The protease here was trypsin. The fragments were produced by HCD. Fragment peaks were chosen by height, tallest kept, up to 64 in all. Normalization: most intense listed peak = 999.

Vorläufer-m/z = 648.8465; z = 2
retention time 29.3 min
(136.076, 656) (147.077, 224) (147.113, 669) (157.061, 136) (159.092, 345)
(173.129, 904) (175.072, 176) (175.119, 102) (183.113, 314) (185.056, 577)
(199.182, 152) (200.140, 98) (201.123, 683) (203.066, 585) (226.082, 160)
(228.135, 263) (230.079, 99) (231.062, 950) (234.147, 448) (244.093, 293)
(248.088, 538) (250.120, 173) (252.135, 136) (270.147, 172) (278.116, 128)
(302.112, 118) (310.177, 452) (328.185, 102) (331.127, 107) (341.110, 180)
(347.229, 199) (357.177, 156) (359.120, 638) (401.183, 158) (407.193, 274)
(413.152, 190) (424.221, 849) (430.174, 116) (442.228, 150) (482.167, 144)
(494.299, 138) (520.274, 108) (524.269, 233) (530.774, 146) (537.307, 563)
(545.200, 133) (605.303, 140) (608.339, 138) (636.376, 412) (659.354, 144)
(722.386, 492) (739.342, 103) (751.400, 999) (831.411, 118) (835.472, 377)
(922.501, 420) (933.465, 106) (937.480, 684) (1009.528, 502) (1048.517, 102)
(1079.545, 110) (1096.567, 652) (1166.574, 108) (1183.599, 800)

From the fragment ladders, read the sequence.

The uncharged mass of the precursor at m/z 648.8465 (2+) is 1295.678 Da.

y ions, from the C-terminus, starting at water plus a proton (19.018):
y1 147.113: +128.095 = K
y2 234.147: +87.034 = S
y3 347.229: +113.082 = L/I
y4 494.299: +147.070 = F
y5 608.339: +114.040 = N
y6 722.386: +114.047 = N
y7 835.472: +113.086 = L/I
y8 922.501: +87.029 = S
y9 1009.528: +87.027 = S
y10 1096.567: +87.039 = S
y11 1183.599: +87.032 = S
Last y ion to MH+: 113.09 = L/I

We match the spectrum to ISSSSLNNFLSK, calculated mass 1295.672 Da. The mass differences alone cannot distinguish L from I.

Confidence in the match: 0.99
What each peak is: y1 147.113, a2 173.129, b2-H2O 183.113, b2 201.123, y2 234.147, b3-H2O 270.147, y3 347.229, b4-H2O 357.177, y4 494.299, y5 608.339, y6 722.386, y7 835.472, y8 922.501, y9 1009.528, y10-NH3 1079.545, y10 1096.567, y11-NH3 1166.574, y11 1183.599